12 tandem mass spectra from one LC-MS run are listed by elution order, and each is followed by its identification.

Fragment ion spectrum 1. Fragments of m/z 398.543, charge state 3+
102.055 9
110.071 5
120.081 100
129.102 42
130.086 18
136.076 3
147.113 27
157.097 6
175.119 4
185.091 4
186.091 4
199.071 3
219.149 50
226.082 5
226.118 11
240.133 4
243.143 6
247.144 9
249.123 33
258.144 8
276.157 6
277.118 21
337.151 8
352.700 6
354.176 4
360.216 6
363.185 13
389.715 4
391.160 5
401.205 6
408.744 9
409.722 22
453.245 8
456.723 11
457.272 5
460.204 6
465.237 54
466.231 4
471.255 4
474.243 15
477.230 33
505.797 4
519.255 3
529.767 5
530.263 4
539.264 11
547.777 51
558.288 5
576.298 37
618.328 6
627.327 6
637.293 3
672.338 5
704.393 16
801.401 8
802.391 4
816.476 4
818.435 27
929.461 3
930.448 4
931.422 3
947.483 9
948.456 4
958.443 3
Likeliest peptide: VFENKVNSEK, 99%
PTMs: none
Matched intensity: 81%
Bonds covered: 9 of 9
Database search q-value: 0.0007
Observed mass: 1192.607 Da
Order not shown by the fragments: none
Peak assignments:
102.055 9 E immonium
110.071 5 none
120.081 100 F immonium
129.102 42 y1-H2O
130.086 18 y1-NH3
136.076 3 none
147.113 27 y1
157.097 6 none
175.119 4 none
185.091 4 none
186.091 4 none
199.071 3 none
219.149 50 a2
226.082 5 none
226.118 11 none
240.133 4 none
243.143 6 int. NK
247.144 9 b2
249.123 33 int. FE-CO
258.144 8 y2-H2O
276.157 6 y2
277.118 21 int. FE
337.151 8 none
352.700 6 y6²⁺
354.176 4 none
360.216 6 none
363.185 13 y3
389.715 4 none
391.160 5 int. FEN
401.205 6 y7-NH3²⁺
408.744 9 none
409.722 22 y7²⁺
453.245 8 none
456.723 11 none
457.272 5 none
460.204 6 y4-NH3
465.237 54 y8-H2O²⁺
466.231 4 none
471.255 4 int. ENKV
474.243 15 y8²⁺
477.230 33 y4
505.797 4 none
519.255 3 int. FENK
529.767 5 none
530.263 4 none
539.264 11 y9-NH3²⁺
547.777 51 y9²⁺
558.288 5 y5-H2O
576.298 37 y5
618.328 6 b5
627.327 6 none
637.293 3 none
672.338 5 none
704.393 16 y6
801.401 8 none
802.391 4 none
816.476 4 none
818.435 27 y7
929.461 3 y8-H2O
930.448 4 y8-NH3
931.422 3 none
947.483 9 y8
948.456 4 none
958.443 3 none

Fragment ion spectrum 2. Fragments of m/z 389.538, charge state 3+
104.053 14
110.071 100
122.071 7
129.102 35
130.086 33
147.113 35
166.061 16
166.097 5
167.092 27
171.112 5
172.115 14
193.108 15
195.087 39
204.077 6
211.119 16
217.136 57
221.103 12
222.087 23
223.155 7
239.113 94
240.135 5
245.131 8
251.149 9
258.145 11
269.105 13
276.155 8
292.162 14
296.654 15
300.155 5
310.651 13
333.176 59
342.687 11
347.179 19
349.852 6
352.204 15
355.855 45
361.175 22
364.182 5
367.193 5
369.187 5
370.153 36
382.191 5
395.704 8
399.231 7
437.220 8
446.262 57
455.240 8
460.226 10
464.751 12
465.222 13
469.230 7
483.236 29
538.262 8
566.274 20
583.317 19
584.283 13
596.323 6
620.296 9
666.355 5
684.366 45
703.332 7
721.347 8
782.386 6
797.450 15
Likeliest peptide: THMITHIGEK, 99%
PTMs: none
Matched intensity: 78%
Bonds covered: 9 of 9
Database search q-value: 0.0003
Observed mass: 1165.592 Da
Order not shown by the fragments: none
Peak assignments:
104.053 14 M immonium
110.071 100 H immonium
122.071 7 none
129.102 35 y1-H2O
130.086 33 y1-NH3
147.113 35 y1
166.061 16 none
166.097 5 none
167.092 27 y3²⁺
171.112 5 int. IG
172.115 14 none
193.108 15 none
195.087 39 none
204.077 6 none
211.119 16 a2
217.136 57 int. MI-CO
221.103 12 b2-H2O
222.087 23 none
223.155 7 int. HI-CO
239.113 94 b2
240.135 5 none
245.131 8 int. MI
251.149 9 int. HI
258.145 11 y2-H2O
269.105 13 int. HM
276.155 8 y2
292.162 14 y5²⁺
296.654 15 none
300.155 5 int. IGE
310.651 13 none
333.176 59 y3
342.687 11 y6²⁺
347.179 19 none
349.852 6 none
352.204 15 none
355.855 45 y9³⁺
361.175 22 b6²⁺
364.182 5 none
367.193 5 none
369.187 5 none
370.153 36 b3
382.191 5 int. HMI
395.704 8 none
399.231 7 y7²⁺
437.220 8 b8-H2O²⁺
446.262 57 y4
455.240 8 a4
460.226 10 none
464.751 12 y8²⁺
465.222 13 b4-H2O
469.230 7 none
483.236 29 b4
538.262 8 none
566.274 20 b5-H2O
583.317 19 y5
584.283 13 b5
596.323 6 none
620.296 9 none
666.355 5 y6-H2O
684.366 45 y6
703.332 7 b6-H2O
721.347 8 b6
782.386 6 none
797.450 15 y7

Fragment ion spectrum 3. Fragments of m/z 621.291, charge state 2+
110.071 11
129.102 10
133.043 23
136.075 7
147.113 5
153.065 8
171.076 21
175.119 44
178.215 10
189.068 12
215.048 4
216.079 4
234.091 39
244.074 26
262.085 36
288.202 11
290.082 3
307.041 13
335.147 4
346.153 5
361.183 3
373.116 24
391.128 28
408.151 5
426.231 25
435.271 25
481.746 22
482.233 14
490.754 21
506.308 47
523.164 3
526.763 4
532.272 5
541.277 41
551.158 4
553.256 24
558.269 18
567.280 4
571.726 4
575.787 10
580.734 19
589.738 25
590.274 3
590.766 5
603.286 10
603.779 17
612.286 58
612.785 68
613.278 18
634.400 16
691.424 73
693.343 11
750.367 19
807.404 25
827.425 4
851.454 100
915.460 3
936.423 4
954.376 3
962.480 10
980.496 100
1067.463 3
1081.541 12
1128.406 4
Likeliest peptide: C(cam)TEC(cam)GKAFIR, 99%
PTMs: carbamidomethylation on C1 and carbamidomethylation on C4
Matched intensity: 72%
Bonds covered: 9 of 9
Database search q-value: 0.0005
Observed mass: 1240.567 Da
Order not shown by the fragments: none
Peak assignments:
110.071 11 none
129.102 10 none
133.043 23 a1
136.075 7 none
147.113 5 none
153.065 8 none
171.076 21 none
175.119 44 y1
178.215 10 none
189.068 12 none
215.048 4 none
216.079 4 none
234.091 39 a2
244.074 26 b2-H2O
262.085 36 b2
288.202 11 y2
290.082 3 int. EC(cam)
307.041 13 none
335.147 4 none
346.153 5 int. C(cam)GK
361.183 3 none
373.116 24 b3-H2O
391.128 28 b3
408.151 5 none
426.231 25 y7²⁺
435.271 25 y3
481.746 22 y8-H2O²⁺
482.233 14 none
490.754 21 y8²⁺
506.308 47 y4
523.164 3 a4
526.763 4 none
532.272 5 y9-H2O²⁺
541.277 41 y9²⁺
551.158 4 b4
553.256 24 none
558.269 18 none
567.280 4 none
571.726 4 none
575.787 10 none
580.734 19 none
589.738 25 none
590.274 3 none
590.766 5 none
603.286 10 none
603.779 17 none
612.286 58 precursor-H2O²⁺
612.785 68 precursor-H2O²⁺ iso1
613.278 18 precursor-H2O²⁺ iso2
634.400 16 y5
691.424 73 y6
693.343 11 none
750.367 19 none
807.404 25 none
827.425 4 none
851.454 100 y7
915.460 3 none
936.423 4 none
954.376 3 b8
962.480 10 y8-H2O
980.496 100 y8
1067.463 3 b9
1081.541 12 y9
1128.406 4 none

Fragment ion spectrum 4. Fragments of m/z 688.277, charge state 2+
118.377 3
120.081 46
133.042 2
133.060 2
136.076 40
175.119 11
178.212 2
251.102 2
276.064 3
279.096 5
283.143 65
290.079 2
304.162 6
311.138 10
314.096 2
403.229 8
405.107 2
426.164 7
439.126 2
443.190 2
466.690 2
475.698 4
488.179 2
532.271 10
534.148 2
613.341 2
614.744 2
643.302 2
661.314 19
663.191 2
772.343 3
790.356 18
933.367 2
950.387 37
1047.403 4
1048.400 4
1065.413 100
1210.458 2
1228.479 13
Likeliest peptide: FYDC(cam)EEEVER, 99%
PTMs: carbamidomethylation on C4
Matched intensity: 96%
Bonds covered: 9 of 9
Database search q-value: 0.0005
Observed mass: 1374.539 Da
Order not shown by the fragments: none
Peak assignments:
118.377 3 none
120.081 46 F immonium
133.042 2 C(cam) immonium
133.060 2 none
136.076 40 Y immonium
175.119 11 y1
178.212 2 none
251.102 2 int. YD-CO
276.064 3 int. DC(cam)
279.096 5 int. YD
283.143 65 a2
290.079 2 int. C(cam)E
304.162 6 y2
311.138 10 b2
314.096 2 none
403.229 8 y3
405.107 2 int. DC(cam)E
426.164 7 b3
439.126 2 int. YDC(cam)
443.190 2 none
466.690 2 y7-H2O²⁺
475.698 4 y7²⁺
488.179 2 none
532.271 10 y4
534.148 2 int. DC(cam)EE
613.341 2 none
614.744 2 y9²⁺
643.302 2 y5-H2O
661.314 19 y5
663.191 2 none
772.343 3 y6-H2O
790.356 18 y6
933.367 2 y7-NH3
950.387 37 y7
1047.403 4 y8-H2O
1048.400 4 y8-H2O iso1
1065.413 100 y8
1210.458 2 y9-H2O
1228.479 13 y9

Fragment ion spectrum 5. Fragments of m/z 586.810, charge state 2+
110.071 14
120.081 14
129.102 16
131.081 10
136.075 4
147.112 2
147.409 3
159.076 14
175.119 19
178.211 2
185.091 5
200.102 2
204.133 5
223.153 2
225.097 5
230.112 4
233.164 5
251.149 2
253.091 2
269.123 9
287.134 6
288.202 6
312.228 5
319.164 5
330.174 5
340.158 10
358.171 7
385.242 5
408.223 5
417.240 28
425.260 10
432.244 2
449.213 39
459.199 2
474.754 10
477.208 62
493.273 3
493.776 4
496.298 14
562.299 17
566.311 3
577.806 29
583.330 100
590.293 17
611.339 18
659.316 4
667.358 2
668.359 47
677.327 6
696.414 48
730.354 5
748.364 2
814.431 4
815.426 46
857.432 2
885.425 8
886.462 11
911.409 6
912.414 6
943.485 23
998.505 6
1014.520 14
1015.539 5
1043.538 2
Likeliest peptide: (pyro)-QLDHISAHLR, 99%
PTMs: cyclisation to pyroglutamate on the N-terminus
Matched intensity: 61%
Bonds covered: 8 of 9
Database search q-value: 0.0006
Observed mass: 1171.605 Da
Order not shown by the fragments: Q1-L2
Peak assignments:
110.071 14 H immonium
120.081 14 none
129.102 16 none
131.081 10 int. SA-CO
136.075 4 none
147.112 2 none
147.409 3 none
159.076 14 int. SA
175.119 19 y1
178.211 2 none
185.091 5 none
200.102 2 none
204.133 5 none
223.153 2 int. HI-CO
225.097 5 int. DH-CO
230.112 4 none
233.164 5 none
251.149 2 int. HI
253.091 2 int. DH
269.123 9 none
287.134 6 b5-NH3²⁺
288.202 6 y2
312.228 5 none
319.164 5 none
330.174 5 none
340.158 10 none
358.171 7 none
385.242 5 none
408.223 5 none
417.240 28 y7²⁺
425.260 10 y3
432.244 2 none
449.213 39 a4
459.199 2 b4-H2O
474.754 10 y8²⁺
477.208 62 b4
493.273 3 none
493.776 4 none
496.298 14 y4
562.299 17 a5
566.311 3 none
577.806 29 precursor-H2O²⁺
583.330 100 y5
590.293 17 b5
611.339 18 none
659.316 4 b6-H2O
667.358 2 none
668.359 47 none
677.327 6 b6
696.414 48 y6
730.354 5 b7-H2O
748.364 2 b7
814.431 4 none
815.426 46 none
857.432 2 a8
885.425 8 b8
886.462 11 none
911.409 6 none
912.414 6 none
943.485 23 none
998.505 6 b9
1014.520 14 none
1015.539 5 none
1043.538 2 none

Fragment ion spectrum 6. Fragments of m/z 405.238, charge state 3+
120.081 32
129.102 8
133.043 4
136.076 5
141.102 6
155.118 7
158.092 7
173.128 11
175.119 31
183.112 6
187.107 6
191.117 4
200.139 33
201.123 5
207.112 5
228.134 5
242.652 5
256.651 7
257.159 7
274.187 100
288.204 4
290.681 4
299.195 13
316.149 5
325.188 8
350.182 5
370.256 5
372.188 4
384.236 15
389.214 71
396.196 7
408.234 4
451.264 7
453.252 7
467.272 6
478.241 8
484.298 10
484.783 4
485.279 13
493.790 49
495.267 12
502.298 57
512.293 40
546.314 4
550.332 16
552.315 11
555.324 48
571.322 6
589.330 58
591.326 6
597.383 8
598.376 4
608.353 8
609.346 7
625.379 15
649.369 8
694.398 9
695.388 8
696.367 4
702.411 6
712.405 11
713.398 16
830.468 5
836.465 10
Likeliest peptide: NIRQLSLDVR, 99%
PTMs: none
Matched intensity: 70%
Bonds covered: 9 of 9
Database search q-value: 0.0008
Observed mass: 1212.692 Da
Order not shown by the fragments: none
Peak assignments:
120.081 32 none
129.102 8 none
133.043 4 none
136.076 5 none
141.102 6 none
155.118 7 none
158.092 7 y1-NH3
173.128 11 int. LS-CO
175.119 31 y1
183.112 6 int. LS-H2O
187.107 6 none
191.117 4 none
200.139 33 a2
201.123 5 int. LS
207.112 5 none
228.134 5 b2
242.652 5 none
256.651 7 b4²⁺
257.159 7 y2-NH3
274.187 100 y2
288.204 4 none
290.681 4 none
299.195 13 none
316.149 5 int. SLD
325.188 8 none
350.182 5 none
370.256 5 none
372.188 4 y3-NH3
384.236 15 b3
389.214 71 y3
396.196 7 none
408.234 4 none
451.264 7 none
453.252 7 none
467.272 6 none
478.241 8 none
484.298 10 a4
484.783 4 y8-H2O²⁺
485.279 13 int. RQLS
493.790 49 y8²⁺
495.267 12 b4-NH3
502.298 57 y4
512.293 40 b4
546.314 4 none
550.332 16 y9²⁺
552.315 11 none
555.324 48 none
571.322 6 y5-H2O
589.330 58 y5
591.326 6 none
597.383 8 a5
598.376 4 a5 iso1
608.353 8 b5-NH3
609.346 7 none
625.379 15 b5
649.369 8 none
694.398 9 b6-H2O
695.388 8 b6-NH3
696.367 4 none
702.411 6 y6
712.405 11 b6
713.398 16 none
830.468 5 y7
836.465 10 none

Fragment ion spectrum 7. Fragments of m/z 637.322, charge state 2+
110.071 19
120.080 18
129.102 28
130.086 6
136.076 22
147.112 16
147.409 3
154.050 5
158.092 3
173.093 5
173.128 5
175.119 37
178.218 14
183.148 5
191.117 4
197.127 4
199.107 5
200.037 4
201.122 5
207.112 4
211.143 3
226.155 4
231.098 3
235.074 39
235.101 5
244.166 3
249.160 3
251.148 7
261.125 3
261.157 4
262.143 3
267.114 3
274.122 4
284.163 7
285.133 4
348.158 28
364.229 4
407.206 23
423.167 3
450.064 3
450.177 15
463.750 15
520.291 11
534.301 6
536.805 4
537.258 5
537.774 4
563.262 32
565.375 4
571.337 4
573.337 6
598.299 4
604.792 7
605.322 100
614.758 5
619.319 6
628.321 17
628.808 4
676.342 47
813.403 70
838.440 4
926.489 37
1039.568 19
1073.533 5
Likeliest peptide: SM(ox)ILHLLC(cam)DR, 99%
PTMs: oxidation on M2 and carbamidomethylation on C8
Matched intensity: 69%
Bonds covered: 7 of 9
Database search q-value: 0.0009
Observed mass: 1272.629 Da
Order not shown by the fragments: S1-M2, C8-D9
Peak assignments:
110.071 19 H immonium
120.080 18 none
129.102 28 none
130.086 6 none
136.076 22 none
147.112 16 none
147.409 3 none
154.050 5 none
158.092 3 y1-NH3
173.093 5 none
173.128 5 none
175.119 37 y1
178.218 14 none
183.148 5 none
191.117 4 none
197.127 4 none
199.107 5 none
200.037 4 none
201.122 5 none
207.112 4 none
211.143 3 none
226.155 4 none
231.098 3 none
235.074 39 b2
235.101 5 none
244.166 3 none
249.160 3 none
251.148 7 int. LH
261.125 3 int. M(ox)I
261.157 4 none
262.143 3 none
267.114 3 none
274.122 4 int. LC(cam)
284.163 7 b3-CH4SO
285.133 4 none
348.158 28 b3
364.229 4 int. ILH
407.206 23 y6²⁺
423.167 3 none
450.064 3 none
450.177 15 y3
463.750 15 y7²⁺
520.291 11 y8²⁺
534.301 6 b5-CH4SO
536.805 4 none
537.258 5 none
537.774 4 none
563.262 32 y4
565.375 4 none
571.337 4 none
573.337 6 none
598.299 4 b5
604.792 7 none
605.322 100 precursor-CH4SO²⁺
614.758 5 none
619.319 6 none
628.321 17 precursor-H2O²⁺
628.808 4 precursor-NH3²⁺
676.342 47 y5
813.403 70 y6
838.440 4 none
926.489 37 y7
1039.568 19 y8
1073.533 5 none

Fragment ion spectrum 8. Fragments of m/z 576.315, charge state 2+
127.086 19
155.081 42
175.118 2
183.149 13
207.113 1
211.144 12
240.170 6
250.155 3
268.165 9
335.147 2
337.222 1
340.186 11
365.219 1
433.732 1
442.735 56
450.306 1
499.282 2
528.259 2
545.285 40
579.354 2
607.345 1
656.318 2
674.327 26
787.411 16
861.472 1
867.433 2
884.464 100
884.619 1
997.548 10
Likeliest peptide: GPLPLEPIC(cam)R, 99%
PTMs: carbamidomethylation on C9
Matched intensity: 99%
Bonds covered: 7 of 9
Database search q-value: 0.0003
Observed mass: 1150.615 Da
Order not shown by the fragments: G1-P2, P7-I8
Peak assignments:
127.086 19 a2
155.081 42 b2
175.118 2 y1
183.149 13 int. PL-CO
207.113 1 none
211.144 12 int. PL
240.170 6 a3
250.155 3 b3-H2O
268.165 9 b3
335.147 2 y2
337.222 1 a4
340.186 11 int. PLE
365.219 1 b4
433.732 1 y7-H2O²⁺
442.735 56 y7²⁺
450.306 1 none
499.282 2 y8²⁺
528.259 2 y4-NH3
545.285 40 y4
579.354 2 a6
607.345 1 b6
656.318 2 y5-H2O
674.327 26 y5
787.411 16 y6
861.472 1 none
867.433 2 y7-NH3
884.464 100 y7
884.619 1 none
997.548 10 y8

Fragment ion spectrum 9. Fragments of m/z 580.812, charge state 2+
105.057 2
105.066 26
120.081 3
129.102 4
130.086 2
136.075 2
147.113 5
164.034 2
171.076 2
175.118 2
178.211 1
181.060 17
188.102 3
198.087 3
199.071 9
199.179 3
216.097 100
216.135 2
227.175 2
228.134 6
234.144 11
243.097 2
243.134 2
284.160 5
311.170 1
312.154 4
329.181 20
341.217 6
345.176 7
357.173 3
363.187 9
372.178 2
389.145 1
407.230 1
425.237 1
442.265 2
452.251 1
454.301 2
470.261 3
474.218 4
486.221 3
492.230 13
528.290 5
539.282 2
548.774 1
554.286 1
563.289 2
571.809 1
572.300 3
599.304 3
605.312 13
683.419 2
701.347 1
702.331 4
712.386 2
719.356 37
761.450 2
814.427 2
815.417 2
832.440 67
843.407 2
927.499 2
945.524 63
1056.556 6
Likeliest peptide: SQILNLEESK, 99%
PTMs: none
Matched intensity: 84%
Bonds covered: 8 of 9
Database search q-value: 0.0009
Observed mass: 1159.609 Da
Order not shown by the fragments: S1-Q2
Peak assignments:
105.057 2 none
105.066 26 none
120.081 3 none
129.102 4 y1-H2O
130.086 2 y1-NH3
136.075 2 none
147.113 5 y1
164.034 2 none
171.076 2 none
175.118 2 none
178.211 1 none
181.060 17 none
188.102 3 a2
198.087 3 b2-H2O
199.071 9 b2-NH3
199.179 3 int. IL-CO
216.097 100 b2
216.135 2 y2-H2O
227.175 2 int. IL
228.134 6 int. LN
234.144 11 y2
243.097 2 none
243.134 2 int. LE
284.160 5 none
311.170 1 b3-H2O
312.154 4 b3-NH3
329.181 20 b3
341.217 6 int. ILN
345.176 7 y3-H2O
357.173 3 int. NLE
363.187 9 y3
372.178 2 int. LEE
389.145 1 none
407.230 1 none
425.237 1 b4-NH3
442.265 2 b4
452.251 1 none
454.301 2 int. ILNL
470.261 3 int. LNLE
474.218 4 y4-H2O
486.221 3 int. NLEE
492.230 13 y4
528.290 5 y9-H2O²⁺
539.282 2 b5-NH3
548.774 1 none
554.286 1 none
563.289 2 none
571.809 1 precursor-H2O²⁺
572.300 3 precursor-NH3²⁺
599.304 3 none
605.312 13 y5
683.419 2 none
701.347 1 y6-H2O
702.331 4 y6-NH3
712.386 2 none
719.356 37 y6
761.450 2 none
814.427 2 y7-H2O
815.417 2 y7-NH3
832.440 67 y7
843.407 2 none
927.499 2 none
945.524 63 y8
1056.556 6 y9-NH3

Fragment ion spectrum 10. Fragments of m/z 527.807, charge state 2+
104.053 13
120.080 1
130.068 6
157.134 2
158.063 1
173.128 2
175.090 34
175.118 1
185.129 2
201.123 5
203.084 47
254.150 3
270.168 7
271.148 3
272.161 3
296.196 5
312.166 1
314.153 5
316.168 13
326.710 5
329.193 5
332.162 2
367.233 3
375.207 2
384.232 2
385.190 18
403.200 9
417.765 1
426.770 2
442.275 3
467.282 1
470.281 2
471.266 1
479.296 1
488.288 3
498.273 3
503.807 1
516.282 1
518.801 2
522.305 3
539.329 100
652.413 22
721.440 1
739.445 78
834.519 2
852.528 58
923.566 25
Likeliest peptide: MALSLPLGPR, 99%
PTMs: none
Matched intensity: 93%
Bonds covered: 8 of 9
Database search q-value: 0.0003
Observed mass: 1053.599 Da
Order not shown by the fragments: G8-P9
Peak assignments:
104.053 13 M immonium
120.080 1 none
130.068 6 none
157.134 2 int. AL-CO
158.063 1 none
173.128 2 int. LS-CO
175.090 34 a2
175.118 1 y1
185.129 2 int. AL
201.123 5 int. LS
203.084 47 b2
254.150 3 int. ALS-H2O
270.168 7 y5²⁺
271.148 3 none
272.161 3 int. ALS
296.196 5 none
312.166 1 y3-NH3
314.153 5 none
316.168 13 b3
326.710 5 y6²⁺
329.193 5 y3
332.162 2 none
367.233 3 none
375.207 2 a4
384.232 2 none
385.190 18 b4-H2O
403.200 9 b4
417.765 1 y8-H2O²⁺
426.770 2 y8²⁺
442.275 3 y4
467.282 1 none
470.281 2 none
471.266 1 none
479.296 1 none
488.288 3 a5
498.273 3 b5-H2O
503.807 1 none
516.282 1 b5
518.801 2 precursor-H2O²⁺
522.305 3 y5-NH3
539.329 100 y5
652.413 22 y6
721.440 1 y7-H2O
739.445 78 y7
834.519 2 y8-H2O
852.528 58 y8
923.566 25 y9

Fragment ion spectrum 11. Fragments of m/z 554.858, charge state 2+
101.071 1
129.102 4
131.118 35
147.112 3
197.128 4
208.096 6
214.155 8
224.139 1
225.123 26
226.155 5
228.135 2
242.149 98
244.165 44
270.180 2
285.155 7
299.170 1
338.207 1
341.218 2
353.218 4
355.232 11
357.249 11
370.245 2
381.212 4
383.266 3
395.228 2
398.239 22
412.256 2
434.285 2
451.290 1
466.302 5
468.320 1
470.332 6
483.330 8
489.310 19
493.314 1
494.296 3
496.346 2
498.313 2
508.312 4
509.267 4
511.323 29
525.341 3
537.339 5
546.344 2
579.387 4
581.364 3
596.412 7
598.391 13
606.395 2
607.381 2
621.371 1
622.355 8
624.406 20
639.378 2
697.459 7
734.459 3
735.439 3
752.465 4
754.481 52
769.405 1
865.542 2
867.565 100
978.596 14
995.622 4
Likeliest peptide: LQLGVQLLPK, 99%
PTMs: none
Matched intensity: 79%
Bonds covered: 9 of 9
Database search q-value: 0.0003
Observed mass: 1107.701 Da
Order not shown by the fragments: none
Peak assignments:
101.071 1 Q immonium
129.102 4 y1-H2O
131.118 35 none
147.112 3 y1
197.128 4 none
208.096 6 none
214.155 8 a2
224.139 1 b2-H2O
225.123 26 b2-NH3
226.155 5 y2-H2O
228.135 2 int. VQ
242.149 98 b2
244.165 44 y2
270.180 2 int. LGV
285.155 7 int. GVQ
299.170 1 int. QLG
338.207 1 b3-NH3
341.218 2 int. VQL
353.218 4 none
355.232 11 b3
357.249 11 y3
370.245 2 none
381.212 4 none
383.266 3 none
395.228 2 b4-NH3
398.239 22 int. QLGV
412.256 2 b4
434.285 2 y8²⁺
451.290 1 none
466.302 5 none
468.320 1 none
470.332 6 y4
483.330 8 a5
489.310 19 none
493.314 1 b5-H2O
494.296 3 b5-NH3
496.346 2 none
498.313 2 y9²⁺
508.312 4 none
509.267 4 none
511.323 29 b5
525.341 3 none
537.339 5 none
546.344 2 precursor-NH3²⁺
579.387 4 none
581.364 3 y5-NH3
596.412 7 none
598.391 13 y5
606.395 2 none
607.381 2 none
621.371 1 b6-H2O
622.355 8 b6-NH3
624.406 20 none
639.378 2 b6
697.459 7 y6
734.459 3 b7-H2O
735.439 3 b7-NH3
752.465 4 b7
754.481 52 y7
769.405 1 none
865.542 2 b8
867.565 100 y8
978.596 14 y9-NH3
995.622 4 y9

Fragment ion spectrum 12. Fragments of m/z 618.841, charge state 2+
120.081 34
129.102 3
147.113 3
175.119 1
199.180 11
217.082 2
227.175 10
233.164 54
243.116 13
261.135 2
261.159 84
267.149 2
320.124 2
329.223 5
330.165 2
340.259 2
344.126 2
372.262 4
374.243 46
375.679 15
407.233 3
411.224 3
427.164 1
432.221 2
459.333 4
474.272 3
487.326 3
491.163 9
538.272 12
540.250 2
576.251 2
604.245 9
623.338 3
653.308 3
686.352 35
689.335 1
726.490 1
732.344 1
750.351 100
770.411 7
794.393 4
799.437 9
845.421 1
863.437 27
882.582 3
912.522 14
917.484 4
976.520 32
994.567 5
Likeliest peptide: FLLLPDMM(ox)IK, 90%; or FLLLPDM(ox)MIK, 5%
PTMs: oxidation on M8
Matched intensity: 88%
Bonds covered: 6 of 9
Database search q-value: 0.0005
Observed mass: 1235.667 Da
Order not shown by the fragments: F1-L2, P5-D6, M8-I9
Peak assignments for the leading candidate:
120.081 34 F immonium
129.102 3 y1-H2O
147.113 3 y1
175.119 1 none
199.180 11 int. LL-CO
217.082 2 none
227.175 10 int. LL
233.164 54 a2
243.116 13 none
261.135 2 none
261.159 84 b2
267.149 2 none
320.124 2 none
329.223 5 none
330.165 2 none
340.259 2 int. LLL
344.126 2 int. PDM
372.262 4 none
374.243 46 b3
375.679 15 y6²⁺
407.233 3 y3
411.224 3 none
427.164 1 none
432.221 2 y7²⁺
459.333 4 a4
474.272 3 y4-CH4SO
487.326 3 b4
491.163 9 int. PDMM(ox)
538.272 12 y4
540.250 2 none
576.251 2 none
604.245 9 int. PDMM(ox)I
623.338 3 none
653.308 3 none
686.352 35 y6-CH4SO
689.335 1 none
726.490 1 none
732.344 1 y6-H2O
750.351 100 y6
770.411 7 none
794.393 4 none
799.437 9 y7-CH4SO
845.421 1 y7-H2O
863.437 27 y7
882.582 3 none
912.522 14 y8-CH4SO
917.484 4 none
976.520 32 y8
994.567 5 none

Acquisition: Sample conditions: run type: standard; material: synthetic tryptic peptide pool. MS/MS on Orbitrap Fusion ETD, fragmentation by HCD. These are synthetic peptides, not a digest.